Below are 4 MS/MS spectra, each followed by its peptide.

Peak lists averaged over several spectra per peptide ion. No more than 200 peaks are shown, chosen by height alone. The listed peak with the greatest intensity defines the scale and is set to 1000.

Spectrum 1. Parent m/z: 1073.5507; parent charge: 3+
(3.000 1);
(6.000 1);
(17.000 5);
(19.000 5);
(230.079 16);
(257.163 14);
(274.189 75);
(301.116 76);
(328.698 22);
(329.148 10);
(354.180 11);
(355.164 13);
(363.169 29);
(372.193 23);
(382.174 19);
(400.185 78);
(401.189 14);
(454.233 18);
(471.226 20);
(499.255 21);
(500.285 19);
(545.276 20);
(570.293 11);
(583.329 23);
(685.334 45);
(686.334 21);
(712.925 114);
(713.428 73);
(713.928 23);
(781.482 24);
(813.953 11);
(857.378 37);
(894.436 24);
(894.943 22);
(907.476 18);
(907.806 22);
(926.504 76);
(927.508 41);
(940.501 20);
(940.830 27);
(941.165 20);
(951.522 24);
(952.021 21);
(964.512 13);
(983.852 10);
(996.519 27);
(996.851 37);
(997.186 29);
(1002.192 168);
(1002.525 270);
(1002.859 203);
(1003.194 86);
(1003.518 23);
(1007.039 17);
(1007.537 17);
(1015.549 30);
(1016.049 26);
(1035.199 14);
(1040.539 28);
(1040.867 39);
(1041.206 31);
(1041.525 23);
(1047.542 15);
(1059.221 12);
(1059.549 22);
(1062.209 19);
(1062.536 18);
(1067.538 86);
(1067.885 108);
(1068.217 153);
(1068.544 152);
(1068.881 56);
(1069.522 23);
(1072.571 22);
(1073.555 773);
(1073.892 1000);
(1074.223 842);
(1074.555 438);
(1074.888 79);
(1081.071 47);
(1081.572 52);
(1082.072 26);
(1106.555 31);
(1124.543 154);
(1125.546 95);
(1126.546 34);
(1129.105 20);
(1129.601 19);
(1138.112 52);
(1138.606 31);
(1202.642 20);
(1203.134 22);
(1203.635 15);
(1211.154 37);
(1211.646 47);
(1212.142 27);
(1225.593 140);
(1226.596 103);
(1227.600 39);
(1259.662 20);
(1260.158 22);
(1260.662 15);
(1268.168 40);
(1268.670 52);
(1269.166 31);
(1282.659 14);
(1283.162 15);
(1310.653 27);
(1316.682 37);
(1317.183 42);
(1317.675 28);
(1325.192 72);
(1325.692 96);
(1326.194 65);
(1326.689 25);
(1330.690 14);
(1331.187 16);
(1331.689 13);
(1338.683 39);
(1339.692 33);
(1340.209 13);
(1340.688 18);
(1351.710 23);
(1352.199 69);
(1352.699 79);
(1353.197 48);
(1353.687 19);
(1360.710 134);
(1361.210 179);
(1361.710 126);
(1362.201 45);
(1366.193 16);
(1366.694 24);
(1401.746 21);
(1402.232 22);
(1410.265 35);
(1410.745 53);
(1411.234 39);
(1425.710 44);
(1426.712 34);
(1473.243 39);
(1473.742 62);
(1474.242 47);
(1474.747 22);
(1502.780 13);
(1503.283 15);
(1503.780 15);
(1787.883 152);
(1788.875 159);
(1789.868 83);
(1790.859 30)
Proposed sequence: VDGGAVANNFLMQFQSDILGTRVERPEVR
P(correct): 0.99
PTMs: none; Taxon: Escherichia coli; Order not shown by the fragments: F10-L11, F14-Q15, S16-D17, I18-E24, P26-E27, V28-R29
Ions assigned:
- 230.08: internal-DGG
- 257.16: y2-NH3
- 274.19: y2
- 301.12: internal-DGGA
- 328.70: y5 2+
- 329.15: b4
- 363.17: internal-FQS
- 372.19: a5
- 382.17: b5-H2O
- 400.19: b5
- 401.19: b5 isotope
- 499.26: b6
- 500.29: y4
- 570.29: b7
- 712.93: y12 2+
- 713.43: y12 2+ isotope
- 713.93: y12 2+ 2nd isotope
- 813.95: y14 2+
- 951.52: y16 2+
- 952.02: y16 2+ isotope
- 1002.19: y27 3+
- 1002.53: y27 3+ isotope
- 1002.86: y27 3+ 2nd isotope
- 1003.19: y27 3+ 3rd isotope
- 1007.04: y17-NH3 2+
- 1007.54: y17-NH3 2+ isotope
- 1015.55: y17 2+
- 1016.05: y17 2+ isotope
- 1040.54: y28 3+
- 1040.87: y28 3+ isotope
- 1041.21: y28 3+ 2nd isotope
- 1041.53: y28 3+ 3rd isotope
- 1073.56: parent 3+
- 1073.89: parent 3+ isotope
- 1074.22: parent 3+ 2nd isotope
- 1074.56: parent 3+ 3rd isotope
- 1081.07: y18 2+
- 1081.57: y18 2+ isotope
- 1082.07: y18 2+ 2nd isotope
- 1129.11: y19-NH3 2+
- 1129.60: y19-NH3 2+ isotope
- 1202.64: y20-NH3 2+
- 1203.13: y20-NH3 2+ isotope
- 1203.64: y20-NH3 2+ 2nd isotope
- 1211.15: y20 2+
- 1211.65: y20 2+ isotope
- 1212.14: y20 2+ 2nd isotope
- 1259.66: y21-NH3 2+
- 1260.16: y21-NH3 2+ isotope
- 1260.66: y21-NH3 2+ 2nd isotope
- 1268.17: y21 2+
- 1268.67: y21 2+ isotope
- 1269.17: y21 2+ 2nd isotope
- 1316.68: y22-NH3 2+
- 1317.18: y22-NH3 2+ isotope
- 1317.68: y22-NH3 2+ 2nd isotope
- 1325.19: y22 2+
- 1325.69: y22 2+ isotope
- 1326.19: y22 2+ 2nd isotope
- 1326.69: y22 2+ 3rd isotope
- 1352.20: y23-NH3 2+
- 1352.70: y23-NH3 2+ isotope
- 1353.20: y23-NH3 2+ 2nd isotope
- 1353.69: y23-NH3 2+ 3rd isotope
- 1360.71: y23 2+
- 1361.21: y23 2+ isotope
- 1361.71: y23 2+ 2nd isotope
- 1362.20: y23 2+ 3rd isotope
- 1473.24: b27 2+
- 1473.74: b27 2+ isotope
- 1474.24: b27 2+ 2nd isotope
- 1474.75: b27 2+ 3rd isotope
- 1502.78: y27 2+
- 1503.28: y27 2+ isotope
- 1503.78: y27 2+ 2nd isotope

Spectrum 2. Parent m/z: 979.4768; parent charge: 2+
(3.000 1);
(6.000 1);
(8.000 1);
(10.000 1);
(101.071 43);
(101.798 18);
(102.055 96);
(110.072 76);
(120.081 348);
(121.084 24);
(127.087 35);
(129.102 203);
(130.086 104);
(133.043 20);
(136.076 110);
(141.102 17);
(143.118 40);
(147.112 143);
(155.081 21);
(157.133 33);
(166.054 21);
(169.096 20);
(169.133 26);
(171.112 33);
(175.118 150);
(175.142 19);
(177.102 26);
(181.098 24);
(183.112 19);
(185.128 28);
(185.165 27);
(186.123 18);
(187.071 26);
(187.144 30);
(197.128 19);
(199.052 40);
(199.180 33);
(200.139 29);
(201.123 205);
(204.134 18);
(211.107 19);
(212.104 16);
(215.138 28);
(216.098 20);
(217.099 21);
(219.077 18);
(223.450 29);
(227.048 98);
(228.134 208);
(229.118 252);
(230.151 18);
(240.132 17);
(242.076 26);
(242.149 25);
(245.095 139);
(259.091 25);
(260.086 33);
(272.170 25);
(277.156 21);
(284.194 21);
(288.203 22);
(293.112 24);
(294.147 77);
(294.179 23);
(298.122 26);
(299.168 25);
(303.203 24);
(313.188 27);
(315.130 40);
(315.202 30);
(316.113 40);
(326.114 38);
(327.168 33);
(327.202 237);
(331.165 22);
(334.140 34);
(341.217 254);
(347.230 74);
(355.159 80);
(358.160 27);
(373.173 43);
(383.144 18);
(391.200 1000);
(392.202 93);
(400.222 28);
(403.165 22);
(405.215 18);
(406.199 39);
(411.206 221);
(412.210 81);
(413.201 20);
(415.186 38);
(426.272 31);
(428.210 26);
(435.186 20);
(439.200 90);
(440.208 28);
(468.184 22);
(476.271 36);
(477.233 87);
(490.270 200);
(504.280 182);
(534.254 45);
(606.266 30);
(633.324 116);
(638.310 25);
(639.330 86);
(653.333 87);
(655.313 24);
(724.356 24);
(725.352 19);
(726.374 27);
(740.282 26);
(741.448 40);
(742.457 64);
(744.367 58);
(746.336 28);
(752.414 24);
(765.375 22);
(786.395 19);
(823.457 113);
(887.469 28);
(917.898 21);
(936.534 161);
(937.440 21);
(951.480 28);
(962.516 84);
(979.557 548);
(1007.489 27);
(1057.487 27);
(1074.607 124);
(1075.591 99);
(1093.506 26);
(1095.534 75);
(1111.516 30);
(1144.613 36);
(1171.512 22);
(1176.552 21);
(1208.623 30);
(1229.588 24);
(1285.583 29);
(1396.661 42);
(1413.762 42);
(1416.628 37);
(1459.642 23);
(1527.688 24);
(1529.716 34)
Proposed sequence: VEEGFSTLEELAYVPM[Oxidation]K
P(correct): 0.99
PTMs: oxidation on M16; Taxon: Escherichia coli; Order not shown by the fragments: V1-E2, F5-T7, E9-A12
Ions assigned:
- 102.06: imm. E
- 120.08: imm. F
- 121.08: imm. F isotope
- 129.10: y1-H2O
- 130.09: y1-NH3
- 136.08: imm. Y
- 147.11: y1
- 201.12: a2
- 211.11: b2-H2O
- 229.12: b2
- 230.15: y2-CH4SO
- 294.15: y2
- 316.11: internal-EEG
- 327.20: y3-CH4SO
- 334.14: internal-EGF
- 358.16: b3
- 391.20: y3
- 392.20: y3 isotope
- 415.19: b4
- 426.27: y4-CH4SO
- 477.23: internal-ELAY
- 490.27: y4
- 653.33: y5
- 1095.53: y9
- 1144.61: y10-CH4SO
- 1208.62: y10

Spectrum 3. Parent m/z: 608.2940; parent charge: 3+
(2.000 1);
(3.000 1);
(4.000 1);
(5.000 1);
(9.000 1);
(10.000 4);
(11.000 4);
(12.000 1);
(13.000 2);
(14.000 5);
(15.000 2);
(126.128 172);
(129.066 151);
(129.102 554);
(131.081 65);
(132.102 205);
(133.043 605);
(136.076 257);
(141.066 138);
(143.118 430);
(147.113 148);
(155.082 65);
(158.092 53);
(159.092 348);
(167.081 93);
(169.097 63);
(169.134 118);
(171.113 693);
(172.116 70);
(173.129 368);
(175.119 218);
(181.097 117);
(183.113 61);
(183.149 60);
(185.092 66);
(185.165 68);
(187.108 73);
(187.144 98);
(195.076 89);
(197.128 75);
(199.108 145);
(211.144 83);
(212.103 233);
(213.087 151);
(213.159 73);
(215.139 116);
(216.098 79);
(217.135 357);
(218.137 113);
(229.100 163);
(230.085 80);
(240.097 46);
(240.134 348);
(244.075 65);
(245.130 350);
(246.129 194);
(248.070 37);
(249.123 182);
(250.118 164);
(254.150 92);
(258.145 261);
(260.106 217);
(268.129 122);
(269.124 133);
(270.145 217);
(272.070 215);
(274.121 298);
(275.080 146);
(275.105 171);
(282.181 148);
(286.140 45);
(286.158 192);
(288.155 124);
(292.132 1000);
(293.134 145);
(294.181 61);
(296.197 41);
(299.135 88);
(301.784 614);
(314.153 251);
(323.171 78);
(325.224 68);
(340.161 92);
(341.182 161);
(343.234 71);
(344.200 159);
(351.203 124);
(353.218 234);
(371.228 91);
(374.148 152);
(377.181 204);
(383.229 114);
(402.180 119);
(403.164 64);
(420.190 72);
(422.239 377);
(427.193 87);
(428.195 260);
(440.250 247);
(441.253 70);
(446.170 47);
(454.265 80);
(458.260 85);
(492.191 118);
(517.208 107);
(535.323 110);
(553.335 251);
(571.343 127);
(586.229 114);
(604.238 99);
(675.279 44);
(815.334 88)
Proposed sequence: VASISLPTSC[Carbamidomethyl]ASAGTQC[Carbamidomethyl]L
P(correct): 0.90
PTMs: carbamidomethylation on C10 and carbamidomethylation on C17; Order not shown by the fragments: V1-A2, P7-T15
Ions assigned:
- 132.10: y1
- 133.04: imm. C(cam)
- 143.12: a2
- 171.11: b2
- 172.12: b2 isotope
- 216.10: internal-SAG
- 240.13: b3-H2O
- 258.15: b3
- 268.13: internal-PTS-H2O
- 270.15: internal-SIS-H2O
- 274.12: y2-H2O
- 286.14: internal-PTS
- 288.16: internal-SIS
- 292.13: y2
- 293.13: y2 isotope
- 343.23: a4
- 353.22: b4-H2O
- 371.23: b4
- 402.18: y3-H2O
- 403.16: y3-NH3
- 420.19: y3
- 440.25: b5-H2O
- 441.25: b5-H2O isotope
- 446.17: internal-PTSC[Carbamidomethyl]
- 458.26: b5
- 517.21: internal-PTSC[Carbamidomethyl]A
- 553.34: b6-H2O
- 571.34: b6
- 604.24: internal-PTSC[Carbamidomethyl]AS

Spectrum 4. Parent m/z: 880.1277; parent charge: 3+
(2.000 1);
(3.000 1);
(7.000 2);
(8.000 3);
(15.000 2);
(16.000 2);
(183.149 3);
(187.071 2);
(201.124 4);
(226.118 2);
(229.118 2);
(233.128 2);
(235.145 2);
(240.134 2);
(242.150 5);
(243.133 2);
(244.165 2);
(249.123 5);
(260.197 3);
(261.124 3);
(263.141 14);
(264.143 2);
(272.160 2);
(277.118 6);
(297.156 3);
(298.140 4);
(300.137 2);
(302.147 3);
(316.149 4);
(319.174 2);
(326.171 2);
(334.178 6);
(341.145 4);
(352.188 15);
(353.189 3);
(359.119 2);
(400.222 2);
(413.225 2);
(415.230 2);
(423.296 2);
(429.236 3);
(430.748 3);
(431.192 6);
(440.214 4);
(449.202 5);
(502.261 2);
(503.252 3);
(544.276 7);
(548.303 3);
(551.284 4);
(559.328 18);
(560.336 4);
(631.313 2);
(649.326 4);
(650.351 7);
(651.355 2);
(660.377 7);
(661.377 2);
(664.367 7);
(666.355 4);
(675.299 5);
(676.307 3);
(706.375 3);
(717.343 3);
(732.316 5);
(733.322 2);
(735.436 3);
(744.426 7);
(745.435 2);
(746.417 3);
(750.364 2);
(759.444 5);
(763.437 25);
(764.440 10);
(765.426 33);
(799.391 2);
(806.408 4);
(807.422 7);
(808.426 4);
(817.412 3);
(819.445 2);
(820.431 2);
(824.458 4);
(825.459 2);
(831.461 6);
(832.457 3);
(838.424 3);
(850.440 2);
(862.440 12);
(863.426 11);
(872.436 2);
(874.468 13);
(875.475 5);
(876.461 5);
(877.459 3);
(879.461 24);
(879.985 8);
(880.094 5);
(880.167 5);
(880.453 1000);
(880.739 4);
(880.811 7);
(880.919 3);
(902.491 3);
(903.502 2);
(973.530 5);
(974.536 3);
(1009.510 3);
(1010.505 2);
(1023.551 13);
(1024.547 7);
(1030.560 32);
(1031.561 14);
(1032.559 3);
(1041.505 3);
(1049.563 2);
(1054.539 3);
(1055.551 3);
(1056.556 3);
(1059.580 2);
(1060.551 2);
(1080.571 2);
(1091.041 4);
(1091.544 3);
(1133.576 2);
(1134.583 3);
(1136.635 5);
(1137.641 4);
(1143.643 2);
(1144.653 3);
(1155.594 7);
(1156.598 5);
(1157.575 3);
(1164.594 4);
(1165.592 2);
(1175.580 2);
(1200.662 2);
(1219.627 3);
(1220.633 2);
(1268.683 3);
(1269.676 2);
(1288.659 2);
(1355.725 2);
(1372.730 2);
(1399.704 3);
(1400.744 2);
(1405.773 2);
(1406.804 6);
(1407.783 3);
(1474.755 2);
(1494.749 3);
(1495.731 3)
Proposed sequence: VPEN[Deamidated]PIIPYIEGDGIGVDVTPAMLK
P(correct): 0.90
PTMs: deamidation on N4; Taxon: Escherichia coli; Order not shown by the fragments: V1-E3, N4-E11, G12-D13, P21-M23, L24-K25
Ions assigned:
- 260.20: y2
- 298.14: internal-DVT-H2O
- 300.14: internal-PAM
- 316.15: internal-DVT
- 326.17: b3
- 359.12: internal-EGDG
- 413.23: internal-PAML
- 503.25: internal-PYIE
- 559.33: y5
- 560.34: y5 isotope
- 660.38: y6
- 661.38: y6 isotope
- 675.30: internal-PYIEGD
- 676.31: internal-PYIEGD isotope
- 746.42: b7-H2O
- 759.44: y7
- 874.47: y8
- 875.48: y8 isotope
- 973.53: y9
- 974.54: y9 isotope
- 1030.56: y10
- 1031.56: y10 isotope
- 1032.56: y10 2nd isotope
- 1143.64: y11
- 1144.65: y11 isotope
- 1200.66: y12
- 1372.73: y14
- 1495.73: b14

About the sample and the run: Source organism: Escherichia coli. Which fragmentation method? HCD.